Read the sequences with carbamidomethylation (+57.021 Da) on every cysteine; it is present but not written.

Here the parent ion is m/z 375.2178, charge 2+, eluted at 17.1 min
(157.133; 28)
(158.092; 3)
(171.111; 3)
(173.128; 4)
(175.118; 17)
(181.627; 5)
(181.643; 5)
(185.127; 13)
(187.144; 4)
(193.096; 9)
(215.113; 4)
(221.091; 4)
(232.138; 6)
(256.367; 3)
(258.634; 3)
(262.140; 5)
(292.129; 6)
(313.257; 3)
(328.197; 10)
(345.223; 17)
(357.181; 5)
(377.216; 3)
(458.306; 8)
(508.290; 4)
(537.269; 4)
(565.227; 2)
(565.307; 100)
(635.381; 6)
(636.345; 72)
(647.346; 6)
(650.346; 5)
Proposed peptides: {"LAGYIGR": 0.99}
Chemical formula: C34H56N10O9; Matched intensity: 81%; Bond coverage: 6 of 6; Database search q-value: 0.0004; Taxon: Saccharomyces cerevisiae; Neutral mass: 748.421 Da
Ion assignments:
(157.133; 28) [a2]
(158.092; 3) [y1-NH3]
(171.111; 3) [int. IG]
(173.128; 4) [unassigned]
(175.118; 17) [y1]
(181.627; 5) [unassigned]
(181.643; 5) [unassigned]
(185.127; 13) [b2]
(187.144; 4) [unassigned]
(193.096; 9) [int. GY-CO]
(215.113; 4) [y2-NH3]
(221.091; 4) [int. GY]
(232.138; 6) [y2]
(256.367; 3) [unassigned]
(258.634; 3) [unassigned]
(262.140; 5) [unassigned]
(292.129; 6) [int. AGY]
(313.257; 3) [unassigned]
(328.197; 10) [y3-NH3]
(345.223; 17) [y3]
(357.181; 5) [unassigned]
(377.216; 3) [unassigned]
(458.306; 8) [unassigned]
(508.290; 4) [y4]
(537.269; 4) [unassigned]
(565.227; 2) [unassigned]
(565.307; 100) [y5]
(635.381; 6) [unassigned]
(636.345; 72) [y6]
(647.346; 6) [unassigned]
(650.346; 5) [unassigned]

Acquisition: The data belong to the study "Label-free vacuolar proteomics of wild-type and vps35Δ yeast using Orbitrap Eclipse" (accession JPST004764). In terms of species, the sample is from Saccharomyces cerevisiae. Sample details: strain: BY4741; material: isolated vacuoles; genotype: vps35 deletion; time: stationary phase. Cleavage enzyme: trypsin. Run on Orbitrap Eclipse, fragmented with HCD.